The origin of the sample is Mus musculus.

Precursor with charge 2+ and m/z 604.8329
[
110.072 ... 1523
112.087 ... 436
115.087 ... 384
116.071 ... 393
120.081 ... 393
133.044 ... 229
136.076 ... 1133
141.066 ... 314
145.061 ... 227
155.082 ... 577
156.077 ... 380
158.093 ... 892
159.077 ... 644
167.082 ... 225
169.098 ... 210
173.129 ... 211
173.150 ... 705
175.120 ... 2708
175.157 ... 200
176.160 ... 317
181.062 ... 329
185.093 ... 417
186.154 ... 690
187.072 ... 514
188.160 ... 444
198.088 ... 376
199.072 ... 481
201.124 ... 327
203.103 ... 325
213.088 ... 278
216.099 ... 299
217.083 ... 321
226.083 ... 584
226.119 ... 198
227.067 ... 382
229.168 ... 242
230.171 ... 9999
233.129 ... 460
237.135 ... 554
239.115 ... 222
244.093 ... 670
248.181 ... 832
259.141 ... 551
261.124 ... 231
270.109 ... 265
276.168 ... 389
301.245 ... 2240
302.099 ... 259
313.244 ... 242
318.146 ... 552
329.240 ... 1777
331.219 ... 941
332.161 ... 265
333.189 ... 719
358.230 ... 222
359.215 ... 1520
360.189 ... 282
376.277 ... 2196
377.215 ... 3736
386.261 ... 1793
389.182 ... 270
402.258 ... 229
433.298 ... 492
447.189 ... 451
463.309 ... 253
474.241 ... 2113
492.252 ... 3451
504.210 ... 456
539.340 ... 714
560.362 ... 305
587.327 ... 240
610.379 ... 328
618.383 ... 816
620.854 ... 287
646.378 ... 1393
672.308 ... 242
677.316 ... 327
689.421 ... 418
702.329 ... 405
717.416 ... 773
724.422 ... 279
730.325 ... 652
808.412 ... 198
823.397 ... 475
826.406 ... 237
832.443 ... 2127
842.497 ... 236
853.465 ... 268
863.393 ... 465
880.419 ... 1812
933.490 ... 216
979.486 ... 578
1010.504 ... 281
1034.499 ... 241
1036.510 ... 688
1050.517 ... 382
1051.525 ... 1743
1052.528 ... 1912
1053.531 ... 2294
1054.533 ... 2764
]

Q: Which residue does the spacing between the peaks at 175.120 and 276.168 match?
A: Gap: 101.048 | Match: threonine (T) | Residue mass: 101.048

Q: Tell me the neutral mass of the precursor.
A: M = (m/z − 1.00728) × 2 = 1207.651 Da.

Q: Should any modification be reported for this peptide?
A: Yes, the following: a TMT 6/10/11-plex tag on the N-terminus and deamidation on N6.

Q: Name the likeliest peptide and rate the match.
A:
#1 [TMT6plex]-VGPYAN[Deamidated]TTR: 0.90

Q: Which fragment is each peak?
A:
m/z 112.087: Imm-R-NH3
m/z 136.076: Imm-Y
m/z 158.093: y1-NH3
m/z 175.120: y1
m/z 230.171: tag ion
m/z 259.141: y2-NH3
m/z 276.168: y2
m/z 301.245: a1
m/z 318.146: internal-GPY
m/z 329.240: b1
m/z 332.161: internal-PYA
m/z 360.189: y3-NH3
m/z 377.215: y3
m/z 386.261: b2
m/z 389.182: internal-GPYA
m/z 447.189: internal-PYAN[Deamidated]
m/z 618.383: a4
m/z 646.378: b4
m/z 689.421: a5
m/z 717.416: b5
m/z 823.397: y7
m/z 832.443: b6
m/z 863.393: y8-NH3
m/z 880.419: y8
m/z 933.490: b7

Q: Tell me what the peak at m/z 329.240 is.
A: The peak at m/z 329.240 is b1: the first residue (V), charge 1+.

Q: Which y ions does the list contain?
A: y1, y2, y3, y7 and y8.